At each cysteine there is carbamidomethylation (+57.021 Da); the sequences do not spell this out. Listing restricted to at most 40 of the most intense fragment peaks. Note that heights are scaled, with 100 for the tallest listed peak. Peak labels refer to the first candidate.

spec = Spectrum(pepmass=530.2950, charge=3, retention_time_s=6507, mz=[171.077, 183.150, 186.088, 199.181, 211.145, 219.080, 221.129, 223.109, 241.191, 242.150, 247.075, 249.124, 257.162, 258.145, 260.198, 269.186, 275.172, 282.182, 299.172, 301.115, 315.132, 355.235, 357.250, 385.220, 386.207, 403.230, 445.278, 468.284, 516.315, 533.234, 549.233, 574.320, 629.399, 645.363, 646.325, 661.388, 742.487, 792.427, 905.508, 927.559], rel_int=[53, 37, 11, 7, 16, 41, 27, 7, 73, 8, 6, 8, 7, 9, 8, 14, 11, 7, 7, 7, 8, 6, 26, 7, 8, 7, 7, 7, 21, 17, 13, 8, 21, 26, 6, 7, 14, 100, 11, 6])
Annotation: [(221.129, "a(2)"), (249.124, "b(2)"), (257.162, "y(2)-H2O"), (258.145, "y(2)-NH3"), (275.172, "y(2)"), (299.172, "internal-LGQ"), (301.115, "internal-ADN"), (355.235, "internal-QLL"), (385.220, "y(3)-H2O"), (386.207, "y(3)-NH3"), (403.230, "y(3)"), (516.315, "y(4)"), (549.233, "b(5)"), (629.399, "y(5)"), (742.487, "y(6)"), (927.559, "y(8)")]
Best candidate: TFADNLGQLLLQQK
Conf.: secure
Chemical formula: C71H117N19O22 | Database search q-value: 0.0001 | Measured neutral mass: 1587.863 Da

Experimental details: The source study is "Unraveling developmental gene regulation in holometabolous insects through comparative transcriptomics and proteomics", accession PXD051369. Species: Bombyx mori. Sample details: material: whole animal; time: egg, freshly laid (white); stage: egg. Protease: trypsin. The instrument was Orbitrap Exploris 480, and the fragmentation method was HCD.